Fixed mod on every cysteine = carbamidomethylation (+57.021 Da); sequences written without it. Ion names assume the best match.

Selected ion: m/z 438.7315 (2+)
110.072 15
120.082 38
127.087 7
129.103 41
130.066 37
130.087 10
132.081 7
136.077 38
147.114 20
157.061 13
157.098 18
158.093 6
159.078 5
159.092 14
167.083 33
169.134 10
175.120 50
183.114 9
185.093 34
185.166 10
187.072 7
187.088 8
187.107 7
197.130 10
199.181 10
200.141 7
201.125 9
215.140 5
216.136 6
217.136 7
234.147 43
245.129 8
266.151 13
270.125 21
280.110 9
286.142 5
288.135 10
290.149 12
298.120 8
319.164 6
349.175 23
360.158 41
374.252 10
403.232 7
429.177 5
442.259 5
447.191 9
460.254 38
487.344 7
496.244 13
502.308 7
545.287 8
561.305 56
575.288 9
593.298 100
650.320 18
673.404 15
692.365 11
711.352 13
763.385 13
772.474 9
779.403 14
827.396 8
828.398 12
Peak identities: 147.114 = y1; 234.147 = y2; 349.175 = y3; 496.244 = y4; 593.298 = y5; 692.365 = y6; 779.403 = y7; 185.093 = b2; 129.103 = y1-H2O; 130.087 = y1-NH3; 216.136 = y2-H2O; 575.288 = y5-H2O; 167.083 = b2-H2O; 266.151 = b3-H2O; 157.098 = a2; 360.158 = internal-PFD; 447.191 = internal-PFDS; 120.082 = immonium F
Candidates, best first:
#1 PSVPFDSK, 0.99
Elemental formula: C40H61N9O13
Calculated monoisotopic mass: 875.4389 Da
Share of listed intensity explained: 44%
Precursor neutral mass: 875.448 Da
Order taken from the database: none

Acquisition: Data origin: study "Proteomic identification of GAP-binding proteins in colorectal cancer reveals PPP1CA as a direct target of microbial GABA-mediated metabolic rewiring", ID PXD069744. The material is from Homo sapiens. Recorded for this sample: strain: RKO; material: cell lysate; health: colorectal cancer; treatment: glyceraldehyde 3-phosphate. Digestion of the proteins employed trypsin. The measurements used Orbitrap Fusion Lumos as the mass spectrometer and HCD for fragmentation.